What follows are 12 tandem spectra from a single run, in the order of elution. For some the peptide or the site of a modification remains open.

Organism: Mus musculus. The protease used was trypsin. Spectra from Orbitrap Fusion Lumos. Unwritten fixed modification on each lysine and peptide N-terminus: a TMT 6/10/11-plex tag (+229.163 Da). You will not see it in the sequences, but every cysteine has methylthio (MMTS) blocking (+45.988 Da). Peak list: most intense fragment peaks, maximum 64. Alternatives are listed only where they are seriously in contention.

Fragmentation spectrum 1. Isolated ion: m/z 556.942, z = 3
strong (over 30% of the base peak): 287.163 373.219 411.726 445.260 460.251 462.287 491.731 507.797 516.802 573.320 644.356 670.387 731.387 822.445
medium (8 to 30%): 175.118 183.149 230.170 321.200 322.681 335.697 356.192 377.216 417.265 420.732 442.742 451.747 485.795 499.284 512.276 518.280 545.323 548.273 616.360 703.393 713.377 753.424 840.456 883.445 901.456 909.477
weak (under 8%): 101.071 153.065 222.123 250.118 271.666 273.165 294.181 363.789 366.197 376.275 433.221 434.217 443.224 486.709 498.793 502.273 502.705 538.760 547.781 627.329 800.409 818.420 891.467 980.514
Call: SGAQASST(ph)PLSPTR
Est. probability: 99%
PTMs: phosphorylation on T8; Intensity explained: 53%; Bond coverage: 9 of 13; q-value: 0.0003
Fragment matches: 101.071 imm(Q), 175.118 y1+, 230.170 intact tag, 335.697 y6++, 356.192 y3-NH3+, 373.219 y3+, 377.216 y7-H3PO4++, 417.265 a3+, 420.732 y8-H3PO4++, 443.224 y4-NH3+, 445.260 b3+, 460.251 y4+, 545.323 a4+, 573.320 b4+, 616.360 a5+, 627.329 b5-NH3+, 644.356 b5+, 670.387 y6+, 703.393 a6+, 713.377 b6-H2O+, 731.387 b6+, 753.424 y7-H3PO4+, 800.409 b7-H2O+, 818.420 b7+, 840.456 y8-H3PO4+, 901.456 b8-H3PO4+

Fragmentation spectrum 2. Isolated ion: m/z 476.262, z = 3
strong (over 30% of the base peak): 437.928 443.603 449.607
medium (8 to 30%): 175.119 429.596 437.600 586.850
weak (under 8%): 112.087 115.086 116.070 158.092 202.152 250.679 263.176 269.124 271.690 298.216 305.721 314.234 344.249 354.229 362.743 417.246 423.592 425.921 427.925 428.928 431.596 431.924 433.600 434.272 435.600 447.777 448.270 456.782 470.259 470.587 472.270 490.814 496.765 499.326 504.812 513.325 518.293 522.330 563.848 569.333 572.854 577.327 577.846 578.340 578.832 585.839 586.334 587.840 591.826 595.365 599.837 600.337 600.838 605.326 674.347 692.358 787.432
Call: RRLS(ph)STLER
Est. probability: 99%
PTMs: phosphorylation on S4; Intensity explained: 42%; Bond coverage: 5 of 8
Fragment matches: 112.087 imm(R-NH3), 158.092 y1-NH3+, 175.119 y1+, 263.176 b2-NH3++, 271.690 b2++, 362.743 b4-H3PO4++, 417.246 y3+, 443.603 parent-H3PO4+++, 456.782 b6-H3PO4++, 470.259 parent-H2O+++, 470.587 parent-NH3+++, 472.270 y8-H3PO4++, 496.765 b6-H2O++, 513.325 b7-H3PO4++, 518.293 y4+, 577.846 b8-H3PO4++, 605.326 y5+, 674.347 y6-H3PO4+, 787.432 y7-H3PO4+

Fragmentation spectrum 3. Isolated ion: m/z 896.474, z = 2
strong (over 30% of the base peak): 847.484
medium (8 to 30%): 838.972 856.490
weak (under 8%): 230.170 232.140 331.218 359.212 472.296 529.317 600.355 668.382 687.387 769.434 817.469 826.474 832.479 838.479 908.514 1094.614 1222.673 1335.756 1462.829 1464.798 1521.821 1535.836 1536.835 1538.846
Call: ELGASVS(ph)KYSGR
Est. probability: 50%
Runners-up: ELGASVSKYS(ph)GR - 45%
Fragment matches (top candidate): 230.170 intact tag, 232.140 y2+, 331.218 a1+, 359.212 b1+, 472.296 b2+, 529.317 b3+, 600.355 b4+, 668.382 y11-H3PO4++, 687.387 b5+, 847.484 parent-H3PO4++, 908.514 y6-H3PO4+, 1094.614 y8-H3PO4+, 1222.673 y10-H3PO4+, 1335.756 y11-H3PO4+, 1462.829 b10-H3PO4+

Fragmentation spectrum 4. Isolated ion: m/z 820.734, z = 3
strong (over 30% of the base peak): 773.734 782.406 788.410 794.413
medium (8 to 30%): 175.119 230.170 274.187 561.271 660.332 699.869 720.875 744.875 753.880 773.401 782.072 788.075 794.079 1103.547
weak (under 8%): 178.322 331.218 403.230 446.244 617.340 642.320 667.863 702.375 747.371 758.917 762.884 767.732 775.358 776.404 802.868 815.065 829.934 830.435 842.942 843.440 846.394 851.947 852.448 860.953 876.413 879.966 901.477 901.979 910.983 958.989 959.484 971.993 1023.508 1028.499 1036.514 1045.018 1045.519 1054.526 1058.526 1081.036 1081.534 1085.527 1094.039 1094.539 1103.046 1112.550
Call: TDDVSEKTS(ph)LADQEEVR
Est. probability: 98%
PTMs: phosphorylation on S9; Intensity explained: 28%; Bond coverage: 13 of 16; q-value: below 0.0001
Fragment matches: 175.119 y1+, 230.170 intact tag, 274.187 y2+, 331.218 b1+, 403.230 y3+, 446.244 b2+, 561.271 b3+, 617.340 b7++, 667.863 b8++, 702.375 b9-H3PO4++, 747.371 b5+, 758.917 b10-H3PO4++, 775.358 y6+, 788.075 parent-H3PO4+++, 815.065 parent-NH3+++, 846.394 y7+, 851.947 b12-H3PO4++, 852.448 b12-H3PO4++ M+1, 876.413 b6+, 901.477 y14-H3PO4++, 901.979 y14-H3PO4++ M+1, 958.989 y15-H3PO4++, 959.484 y8+, 1028.499 y9-H3PO4+, 1045.018 b15-H3PO4++, 1045.519 b15-H3PO4++ M+1

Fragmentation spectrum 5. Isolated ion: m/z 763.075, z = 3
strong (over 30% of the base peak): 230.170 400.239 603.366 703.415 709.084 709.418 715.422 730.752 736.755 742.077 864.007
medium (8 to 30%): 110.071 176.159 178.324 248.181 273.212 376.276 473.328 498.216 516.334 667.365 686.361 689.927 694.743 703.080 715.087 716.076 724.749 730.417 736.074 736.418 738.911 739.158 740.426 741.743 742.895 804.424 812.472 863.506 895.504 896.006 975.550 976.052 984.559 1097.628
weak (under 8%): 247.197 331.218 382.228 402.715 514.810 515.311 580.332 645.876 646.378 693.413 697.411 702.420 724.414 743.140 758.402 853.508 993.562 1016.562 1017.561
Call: TS(ph)PSKSPFLHSGM(ox)K
Est. probability: 90%
PTMs: phosphorylation on S2 and oxidation on M13; Intensity explained: 33%; Bond coverage: 6 of 13; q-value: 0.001
Fragment matches: 110.071 imm(H), 230.170 intact tag, 331.218 b1+, 376.276 y1+, 400.239 b2-H3PO4+, 402.715 y5++, 498.216 b2+, 514.810 b6-H3PO4++, 515.311 b6-H3PO4++ M+1, 516.334 y3-CH4SO+, 580.332 y3+, 603.366 y4-CH4SO+, 667.365 y4+, 693.413 b9-H3PO4++, 730.417 parent-H3PO4+++, 740.426 y5-CH4SO+, 741.743 parent-CH4SO+++, 804.424 y5+, 853.508 y6-CH4SO+, 863.506 y12-CH4SO++, 895.504 y12++, 896.006 y12++ M+1, 1097.628 y8-CH4SO+

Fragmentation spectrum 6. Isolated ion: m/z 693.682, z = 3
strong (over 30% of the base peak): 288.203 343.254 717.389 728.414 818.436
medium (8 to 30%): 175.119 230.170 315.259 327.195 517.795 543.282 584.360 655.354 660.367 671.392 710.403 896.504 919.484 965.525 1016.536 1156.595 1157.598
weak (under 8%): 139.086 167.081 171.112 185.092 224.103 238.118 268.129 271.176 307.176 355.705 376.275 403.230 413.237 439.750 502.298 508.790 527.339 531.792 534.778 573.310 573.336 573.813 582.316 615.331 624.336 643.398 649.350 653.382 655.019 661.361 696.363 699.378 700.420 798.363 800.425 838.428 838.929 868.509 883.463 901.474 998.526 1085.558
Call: LPSGSGPAS(ph)PTTGSAVDIR
Est. probability: 99%
PTMs: phosphorylation on S9; Intensity explained: 79%; Bond coverage: 16 of 18; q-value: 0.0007
Fragment matches: 167.081 int(PS-H2O), 171.112 int(AV), 175.119 y1+, 185.092 int(PS), 230.170 intact tag, 271.176 y2-NH3+, 288.203 y2+, 315.259 a1+, 343.254 b1+, 403.230 y3+, 502.298 y4+, 527.339 b3+, 543.282 y11-H3PO4++, 573.336 y5+, 584.360 b4+, 643.398 a5+, 653.382 b5-H2O+, 660.367 y6+, 671.392 b5+, 699.378 y7-H2O+, 700.420 a6+, 710.403 b6-H2O+, 717.389 y7+, 728.414 b6+, 800.425 y8-H2O+, 818.436 y8+, 868.509 a8+, 896.504 b8+, 901.474 y9-H2O+, 919.484 y9+, 965.525 b9-H3PO4+, 998.526 y10-H2O+, 1016.536 y10+, 1085.558 y11-H3PO4+, 1156.595 y12-H3PO4+, 1157.598 y12-H3PO4+ M+1

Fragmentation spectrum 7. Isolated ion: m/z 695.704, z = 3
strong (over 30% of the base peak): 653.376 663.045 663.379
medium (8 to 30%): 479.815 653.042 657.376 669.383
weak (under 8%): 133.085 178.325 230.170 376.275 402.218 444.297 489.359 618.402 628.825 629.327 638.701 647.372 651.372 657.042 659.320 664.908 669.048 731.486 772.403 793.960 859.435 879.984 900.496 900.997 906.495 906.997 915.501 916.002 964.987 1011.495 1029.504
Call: GDQELSS(ph)TARLEIK
Est. probability: 55%
Runners-up: GDQELSST(ph)ARLEIK - 35%; GDQELS(ph)STARLEIK - 5%
Fragment matches (top candidate): 230.170 intact tag, 376.275 y1+, 402.218 b2+, 444.297 y5++, 479.815 y6++, 489.359 y2+, 618.402 y3+, 628.825 b10-H3PO4++, 629.327 b10-H3PO4++ M+1, 659.320 b4+, 663.045 parent-H3PO4+++, 664.908 y10-H3PO4++, 731.486 y4+, 772.403 b5+, 859.435 b6+, 1029.504 b8-H3PO4+

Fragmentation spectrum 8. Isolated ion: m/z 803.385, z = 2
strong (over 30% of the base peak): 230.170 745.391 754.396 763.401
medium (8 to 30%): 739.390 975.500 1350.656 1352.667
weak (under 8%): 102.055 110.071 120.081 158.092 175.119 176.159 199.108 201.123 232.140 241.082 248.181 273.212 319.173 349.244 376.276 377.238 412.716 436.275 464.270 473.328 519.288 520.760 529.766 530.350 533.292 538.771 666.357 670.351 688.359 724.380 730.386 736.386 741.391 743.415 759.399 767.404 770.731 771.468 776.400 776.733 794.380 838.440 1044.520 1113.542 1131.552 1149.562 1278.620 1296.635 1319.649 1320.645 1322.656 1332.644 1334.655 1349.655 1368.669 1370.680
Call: FSS(ph)HATFSLSGR
Est. probability: 98%
PTMs: phosphorylation on S3; Intensity explained: 48%; Bond coverage: 10 of 11
Fragment matches: 110.071 imm(H), 120.081 imm(F), 158.092 y1-NH3+, 175.119 y1+, 201.123 int(SL), 230.170 intact tag, 232.140 y2+, 319.173 y3+, 349.244 a1+, 377.238 b1+, 436.275 a2+, 464.270 b2+, 519.288 y5+, 533.292 b3-H3PO4+, 538.771 b8-H3PO4++, 666.357 y6+, 670.351 b4-H3PO4+, 741.391 b5-H3PO4+, 754.396 parent-H3PO4++, 767.404 y7+, 794.380 parent-H2O++, 838.440 y8+, 975.500 y9+, 1044.520 y10-H3PO4+, 1131.552 y11-H3PO4+

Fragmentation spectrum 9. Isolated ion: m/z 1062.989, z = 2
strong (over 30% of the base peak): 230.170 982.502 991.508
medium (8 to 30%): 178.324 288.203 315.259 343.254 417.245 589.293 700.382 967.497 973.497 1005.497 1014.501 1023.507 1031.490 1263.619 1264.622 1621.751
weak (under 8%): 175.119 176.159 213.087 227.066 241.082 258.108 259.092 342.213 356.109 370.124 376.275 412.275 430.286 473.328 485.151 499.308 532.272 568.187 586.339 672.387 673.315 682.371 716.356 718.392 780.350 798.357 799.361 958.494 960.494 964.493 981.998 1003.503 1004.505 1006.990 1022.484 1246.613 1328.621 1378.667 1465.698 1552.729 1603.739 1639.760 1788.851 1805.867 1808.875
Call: ISS(ph)SNPYSTVTM(ox)DELR
Est. probability: 65%
Runners-up: ISSS(ph)NPYSTVTM(ox)DELR - 25%
Fragment matches (top candidate): 175.119 y1+, 230.170 intact tag, 288.203 y2+, 315.259 a1+, 343.254 b1+, 412.275 b2-H2O+, 417.245 y3+, 430.286 b2+, 499.308 b3-H3PO4+, 532.272 y4+, 586.339 b4-H3PO4+, 700.382 b5-H3PO4+, 716.356 y6-CH4SO+, 780.350 y6+, 798.357 b5+, 799.361 y14-H3PO4++, 960.494 b7-H3PO4+, 1003.503 y9-CH4SO+, 1004.505 y9-CH4SO+ M+1, 1263.619 y11-CH4SO+

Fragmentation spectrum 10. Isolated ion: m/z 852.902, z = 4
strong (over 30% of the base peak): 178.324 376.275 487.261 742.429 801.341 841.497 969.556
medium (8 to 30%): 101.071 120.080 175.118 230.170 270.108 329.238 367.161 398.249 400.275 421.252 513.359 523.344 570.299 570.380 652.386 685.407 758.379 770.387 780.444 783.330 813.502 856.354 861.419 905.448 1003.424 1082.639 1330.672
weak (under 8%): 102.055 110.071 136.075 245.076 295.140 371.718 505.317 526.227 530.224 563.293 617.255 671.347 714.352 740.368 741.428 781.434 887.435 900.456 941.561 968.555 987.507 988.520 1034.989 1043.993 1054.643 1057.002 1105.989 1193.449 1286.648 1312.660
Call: VALGDGVQLPPGDYSTT(ph)PGGTLFSTT(ph)PGGTR
Est. probability: 55%
Runners-up: VALGDGVQLPPGDYS(ph)TTPGGTLFSTT(ph)PGGTR - 15%; VALGDGVQLPPGDY(ph)STTPGGTLFSTT(ph)PGGTR - 15%; VALGDGVQLPPGDYST(ph)TPGGTLFSTT(ph)PGGTR - 10%
Fragment matches (top candidate): 101.071 imm(Q), 120.080 imm(F), 136.075 imm(Y), 175.118 y1+, 230.170 intact tag, 270.108 int(PGD), 329.238 b1+, 367.161 int(PPGD), 400.275 b2+, 487.261 y5+, 513.359 b3+, 530.224 int(PPGDY), 570.299 y6-H3PO4+, 570.380 b4+, 617.255 int(PPGDYS), 671.347 y7-H3PO4+, 685.407 b5+, 742.429 b6+, 758.379 y8-H3PO4+, 813.502 a7+, 841.497 b7+, 856.354 y8+, 905.448 y9-H3PO4+, 941.561 a8+, 969.556 b8+, 1003.424 y9+, 1054.643 a9+, 1082.639 b9+, 1330.672 y14-H3PO4+

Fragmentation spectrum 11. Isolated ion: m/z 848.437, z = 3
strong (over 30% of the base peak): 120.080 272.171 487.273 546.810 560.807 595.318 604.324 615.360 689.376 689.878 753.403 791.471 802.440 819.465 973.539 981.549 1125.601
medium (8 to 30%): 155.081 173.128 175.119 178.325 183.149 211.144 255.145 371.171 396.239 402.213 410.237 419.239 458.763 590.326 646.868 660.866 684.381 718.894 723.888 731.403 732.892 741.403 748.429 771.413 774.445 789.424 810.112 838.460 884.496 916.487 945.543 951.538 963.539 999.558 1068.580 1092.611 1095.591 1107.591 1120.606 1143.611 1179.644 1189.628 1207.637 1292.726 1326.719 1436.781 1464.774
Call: RTFGGAPGFSLGSPLSS(ph)PVFPR
Est. probability: 95%
PTMs: phosphorylation on S17; Intensity explained: 75%; Bond coverage: 13 of 21
Fragment matches: 120.080 imm(F), 155.081 int(PG), 175.119 y1+, 183.149 int(PL-CO), 211.144 int(PL), 255.145 y2-NH3+, 272.171 y2+, 402.213 y3-NH3+, 410.237 b6++, 419.239 y3+, 458.763 b7++, 487.273 b8++, 560.807 b9++, 595.318 b10-H2O++, 604.324 b10++, 615.360 y5+, 660.866 b11++, 684.381 y6-H3PO4+, 689.376 b12++, 689.878 b12++ M+1, 723.888 b13-H2O++, 731.403 b5-NH3+, 732.892 b13++, 748.429 b5+, 771.413 y7-H3PO4+, 791.471 a6+, 802.440 b6-NH3+, 819.465 b6+, 884.496 y8-H3PO4+, 945.543 a8+, 973.539 b8+, 981.549 y9-H3PO4+, 1068.580 y10-H3PO4+, 1092.611 a9+, 1120.606 b9+, 1125.601 y11-H3PO4+, 1179.644 a10+, 1189.628 b10-H2O+, 1207.637 b10+, 1436.781 a13+, 1464.774 b13+

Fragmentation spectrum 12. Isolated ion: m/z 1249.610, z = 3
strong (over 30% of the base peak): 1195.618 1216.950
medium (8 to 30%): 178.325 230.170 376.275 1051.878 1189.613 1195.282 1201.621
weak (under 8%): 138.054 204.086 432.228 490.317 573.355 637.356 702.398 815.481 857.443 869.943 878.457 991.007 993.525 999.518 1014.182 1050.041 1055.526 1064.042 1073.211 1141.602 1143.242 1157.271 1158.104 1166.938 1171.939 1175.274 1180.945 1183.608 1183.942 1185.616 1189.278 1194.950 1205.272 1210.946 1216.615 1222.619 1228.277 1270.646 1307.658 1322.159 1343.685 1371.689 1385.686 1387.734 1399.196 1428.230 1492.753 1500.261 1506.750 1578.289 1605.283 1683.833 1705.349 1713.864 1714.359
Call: SDLS(ph)RELEEISERLEEAGGATSAQIEM(ox)NK
Est. probability: 70%
Runners-up: SDLSRELEEIS(ph)ERLEEAGGATSAQIEM(ox)NK - 20%
Fragment matches (top candidate): 230.170 intact tag, 376.275 y1+, 432.228 b2+, 490.317 y2+, 573.355 y3-CH4SO+, 637.356 y3+, 702.398 y4-CH4SO+, 815.481 y5-CH4SO+, 878.457 b13-H3PO4++, 999.518 b15-H3PO4++, 1064.042 b16-H3PO4++, 1141.602 b8-H3PO4+, 1216.950 parent-H3PO4+++, 1228.277 parent-CH4SO+++, 1270.646 b9-H3PO4+, 1385.686 b24-H3PO4++, 1387.734 y12-CH4SO+, 1506.750 b26-H3PO4++